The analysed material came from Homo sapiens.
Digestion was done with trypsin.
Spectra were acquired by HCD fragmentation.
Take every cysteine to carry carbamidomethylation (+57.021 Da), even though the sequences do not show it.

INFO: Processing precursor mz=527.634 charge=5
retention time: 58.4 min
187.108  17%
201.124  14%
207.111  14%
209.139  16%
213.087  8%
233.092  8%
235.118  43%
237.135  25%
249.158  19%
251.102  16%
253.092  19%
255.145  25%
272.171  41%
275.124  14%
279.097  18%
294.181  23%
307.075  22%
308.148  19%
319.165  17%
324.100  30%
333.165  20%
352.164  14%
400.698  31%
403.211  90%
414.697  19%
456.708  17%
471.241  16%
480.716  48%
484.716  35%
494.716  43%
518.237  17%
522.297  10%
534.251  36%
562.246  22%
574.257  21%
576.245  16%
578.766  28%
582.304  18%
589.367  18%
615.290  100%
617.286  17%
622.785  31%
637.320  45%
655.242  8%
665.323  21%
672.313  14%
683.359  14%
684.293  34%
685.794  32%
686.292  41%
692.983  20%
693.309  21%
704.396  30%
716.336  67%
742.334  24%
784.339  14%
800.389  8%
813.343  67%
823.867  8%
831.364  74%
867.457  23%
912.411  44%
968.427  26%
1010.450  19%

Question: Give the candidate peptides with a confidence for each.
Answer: YCPHHVGHYLGMDVHDTPDMPR (prob. 0.99)

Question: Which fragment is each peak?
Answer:
| m/z | ion |
|---|---|
| 272.171 | y2 |
| 403.211 | y3 |
| 518.237 | y4 |
| 615.290 | y5 |
| 308.148 | y5^2+ |
| 716.336 | y6 |
| 831.364 | y7 |
| 968.427 | y8 |
| 484.716 | y8^2+ |
| 534.251 | y9^2+ |
| 685.794 | y12^2+ |
| 742.334 | y13^2+ |
| 823.867 | y14^2+ |
| 692.983 | y18^3+ |
| 324.100 | b2 |
| 494.716 | b8^2+ |
| 576.245 | b9^2+ |
| 784.339 | b13^2+ |
| 255.145 | y2-NH3 |
| 209.139 | internal HV-CO |
| 213.087 | internal PD |
| 235.118 | internal PH |
| 237.135 | internal HV |
| 253.092 | internal HD |
| 275.124 | internal HH |
| 665.323 | internal PHHVGH |
| 686.292 | y12^2+ iso1 |

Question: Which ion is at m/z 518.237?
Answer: The peak at m/z 518.237 is assigned to y4, which represents the last 4 residues (DMPR), charge 1+.